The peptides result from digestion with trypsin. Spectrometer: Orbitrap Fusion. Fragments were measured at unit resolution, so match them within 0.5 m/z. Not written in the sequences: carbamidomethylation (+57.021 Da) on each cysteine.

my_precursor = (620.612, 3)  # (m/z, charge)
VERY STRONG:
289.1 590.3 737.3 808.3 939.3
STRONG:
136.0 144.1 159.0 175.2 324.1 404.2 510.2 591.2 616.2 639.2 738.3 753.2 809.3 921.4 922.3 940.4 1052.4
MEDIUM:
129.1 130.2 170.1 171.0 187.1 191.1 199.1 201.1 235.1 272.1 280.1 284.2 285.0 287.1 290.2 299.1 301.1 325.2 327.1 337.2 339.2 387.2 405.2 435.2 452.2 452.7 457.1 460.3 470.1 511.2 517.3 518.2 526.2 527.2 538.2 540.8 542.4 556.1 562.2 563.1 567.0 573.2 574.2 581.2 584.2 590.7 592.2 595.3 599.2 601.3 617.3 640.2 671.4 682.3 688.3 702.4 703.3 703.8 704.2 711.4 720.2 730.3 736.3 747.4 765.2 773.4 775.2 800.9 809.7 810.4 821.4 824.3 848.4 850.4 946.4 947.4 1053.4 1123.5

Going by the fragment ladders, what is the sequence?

Precursor: m/z 620.612; charge: 3+; neutral mass: 1858.814 Da.

y ladder, starting at 19.018 for water plus a proton, read from the C-terminus:
y1 175.2: +156.2 = R
y2 289.1: +113.9 = N
y3 404.2: +115.1 = D
y4 590.3: +186.1 = W
y5 737.3: +147.0 = F
y6 808.3: +71.0 = A
Going from the last y ion to the whole peptide (MH+): 1051.5 = a stretch of undetermined residues

The b series goes from the N-terminus, and its starting value is a proton (1.007):
b2 324.1: +323.1 = a gap that could be C(+57.02) + Y, or H + W
b3 510.2: +186.1 = W
b4 639.2: +129.0 = E
b6 824.3: +185.1 = a gap that could be A + N, or G + K/Q
b7 939.3: +115.0 = D
b8 1052.4: +113.1 = L/I
b9 1123.5: +71.1 = A

Reading, N- to C-terminus: (323.1 Da)WE(185.1 Da)DLAFWDNR (unresolved stretches are given as masses). Any L could be I.

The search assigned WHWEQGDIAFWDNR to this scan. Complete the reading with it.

- WH: calculated 323.138, observed 323.1
- QG: calculated 185.080, observed 185.1
Its calculated mass is 1858.818 Da, and the precursor gives 1858.814.

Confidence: 99%
Peak assignments: W immonium = 159.0, y1 = 175.2, y2-NH3 = 272.1, y2 = 289.1, b2 = 324.1, y3-NH3 = 387.2, y3 = 404.2, y7-H2O++ = 452.2, b7++ = 470.1, b3 = 510.2, b3 isotope = 511.2, y9-H2O++ = 538.2, b9++ = 562.2, y4-NH3 = 573.2, y4 = 590.3, b4 = 639.2, b4 isotope = 640.2, y5 = 737.3, y5 isotope = 738.3, y6 = 808.3, y6 isotope = 809.3, b6 = 824.3, y7 or b7-H2O = 921.4, b7 = 939.3, b7 isotope = 940.4, b8 = 1052.4, b8 isotope = 1053.4, b9 = 1123.5